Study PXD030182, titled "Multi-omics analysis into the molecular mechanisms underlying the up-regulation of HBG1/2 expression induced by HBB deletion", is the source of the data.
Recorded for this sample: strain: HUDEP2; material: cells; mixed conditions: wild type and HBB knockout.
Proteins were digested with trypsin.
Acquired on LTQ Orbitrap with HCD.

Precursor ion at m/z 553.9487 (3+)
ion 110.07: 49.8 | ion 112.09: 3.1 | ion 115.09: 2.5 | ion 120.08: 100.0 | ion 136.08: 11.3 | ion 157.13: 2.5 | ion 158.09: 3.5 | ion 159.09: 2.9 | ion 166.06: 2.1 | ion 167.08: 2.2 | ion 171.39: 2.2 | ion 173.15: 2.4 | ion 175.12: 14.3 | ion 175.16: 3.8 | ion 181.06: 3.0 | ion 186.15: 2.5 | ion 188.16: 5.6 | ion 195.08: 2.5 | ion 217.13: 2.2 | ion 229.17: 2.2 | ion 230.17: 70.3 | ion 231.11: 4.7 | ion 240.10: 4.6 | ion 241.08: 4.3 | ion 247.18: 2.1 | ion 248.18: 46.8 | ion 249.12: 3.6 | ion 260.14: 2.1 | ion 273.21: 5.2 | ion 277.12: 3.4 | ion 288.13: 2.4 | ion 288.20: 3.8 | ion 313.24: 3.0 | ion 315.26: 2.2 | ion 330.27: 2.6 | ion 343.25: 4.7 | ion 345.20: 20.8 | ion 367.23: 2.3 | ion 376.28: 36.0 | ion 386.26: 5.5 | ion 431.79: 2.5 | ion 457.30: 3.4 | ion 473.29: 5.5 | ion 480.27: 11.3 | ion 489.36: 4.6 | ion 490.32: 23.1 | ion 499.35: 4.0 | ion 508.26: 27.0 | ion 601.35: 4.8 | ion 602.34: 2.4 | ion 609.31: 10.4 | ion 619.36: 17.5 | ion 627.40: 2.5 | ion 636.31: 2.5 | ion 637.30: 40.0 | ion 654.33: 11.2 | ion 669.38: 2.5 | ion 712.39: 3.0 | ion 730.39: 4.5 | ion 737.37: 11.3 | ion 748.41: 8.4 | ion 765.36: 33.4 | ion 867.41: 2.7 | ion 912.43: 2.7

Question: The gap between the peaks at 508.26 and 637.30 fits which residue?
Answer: The residue mass of glutamate (E) is 129.04, which matches the gap of 129.04.

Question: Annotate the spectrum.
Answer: F immonium = 120.08 | Y immonium = 136.08 | whole tag = 230.17 | internal FE-CO = 249.12 | internal FE = 277.12 | b1 = 345.20 | y1 = 376.28 | y2-NH3 = 473.29 | a2 = 480.27 | y2 = 490.32 | b2 = 508.26 | y3-H2O = 601.35 | y3-NH3 = 602.34 | a3 = 609.31 | y3 = 619.36 | b3 = 637.30 | y4-H2O = 730.39 | a4 = 737.37 | y4 = 748.41 | b4 = 765.36 | b5 = 912.43

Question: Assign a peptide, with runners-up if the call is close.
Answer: (tmt)-DYEQFEENK(tmt)
Assignment confidence: 99%

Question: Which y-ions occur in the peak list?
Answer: y1, y2, y3 and y4.

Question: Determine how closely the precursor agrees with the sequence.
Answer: The error is +3.0 ppm relative to the theoretical m/z of 553.9471.

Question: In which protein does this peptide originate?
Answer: E3 ubiquitin-protein ligase MSL2 (MSL2, Q9HCI7), residues 86 to 94.